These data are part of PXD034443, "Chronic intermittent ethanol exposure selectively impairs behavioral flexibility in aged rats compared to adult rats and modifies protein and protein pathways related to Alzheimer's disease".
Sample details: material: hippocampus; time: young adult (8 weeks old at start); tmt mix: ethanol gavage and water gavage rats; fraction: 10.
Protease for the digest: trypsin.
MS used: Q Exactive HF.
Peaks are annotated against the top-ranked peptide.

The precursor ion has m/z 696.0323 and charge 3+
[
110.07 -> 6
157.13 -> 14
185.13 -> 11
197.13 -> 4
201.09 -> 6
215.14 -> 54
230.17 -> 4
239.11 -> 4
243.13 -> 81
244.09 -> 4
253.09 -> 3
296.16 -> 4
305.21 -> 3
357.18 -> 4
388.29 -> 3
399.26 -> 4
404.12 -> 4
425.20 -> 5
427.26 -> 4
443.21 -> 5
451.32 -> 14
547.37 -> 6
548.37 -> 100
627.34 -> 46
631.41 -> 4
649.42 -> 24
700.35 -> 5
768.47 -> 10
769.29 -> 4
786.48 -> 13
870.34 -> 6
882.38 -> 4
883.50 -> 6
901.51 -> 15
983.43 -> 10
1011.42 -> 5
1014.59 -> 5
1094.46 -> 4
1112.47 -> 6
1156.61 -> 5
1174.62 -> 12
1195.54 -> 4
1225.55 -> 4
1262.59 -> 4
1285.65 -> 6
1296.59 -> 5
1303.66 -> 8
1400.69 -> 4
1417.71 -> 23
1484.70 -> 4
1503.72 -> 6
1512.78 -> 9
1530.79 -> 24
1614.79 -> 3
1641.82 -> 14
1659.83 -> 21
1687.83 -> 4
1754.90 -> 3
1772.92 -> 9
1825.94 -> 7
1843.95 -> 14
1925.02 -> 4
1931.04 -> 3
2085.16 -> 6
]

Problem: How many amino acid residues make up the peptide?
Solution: Residues: 15.

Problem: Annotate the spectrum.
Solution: 110.07: imm H | 157.13: internal AL-CO | 185.13: internal AL | 201.09: internal EA | 215.14: a2 | 239.11: internal HT | 243.13: b2 | 244.09: internal NE | 253.09: internal DH | 296.16: b3-H2O | 305.21: cleaved tag | 357.18: internal ELN | 399.26: a4 | 404.12: internal NEC(cam) | 427.26: b4 | 443.21: internal EALE | 451.32: y1 | 548.37: y2 | 631.41: y3-H2O | 649.42: y3 | 700.35: y9-H2O^2+ | 768.47: y4-H2O | 786.48: y4 | 883.50: y5-H2O | 901.51: y5 | 1014.59: y6 | 1156.61: y7-H2O | 1174.62: y7 | 1285.65: y8-H2O | 1303.66: y8 | 1400.69: y9-NH3 | 1417.71: y9 | 1512.78: y10-H2O | 1530.79: y10 | 1641.82: y11-H2O | 1659.83: y11 | 1754.90: y12-H2O | 1772.92: y12 | 1825.94: y13-H2O | 1843.95: y13

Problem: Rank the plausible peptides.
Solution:
1. LEALELNEC(cam)IDHTPK(tmtpro) [confident, 99%]

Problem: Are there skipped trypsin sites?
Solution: No, none.

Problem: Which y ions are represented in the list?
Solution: y1, y2, y3, y4, y5, y6, y7, y8, y9, y10, y11, y12 and y13.

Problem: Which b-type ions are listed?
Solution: b2 and b4.

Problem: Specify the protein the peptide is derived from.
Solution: Glutathione S-transferase omega-1 (Gsto1, Q9Z339), residues 184 to 198.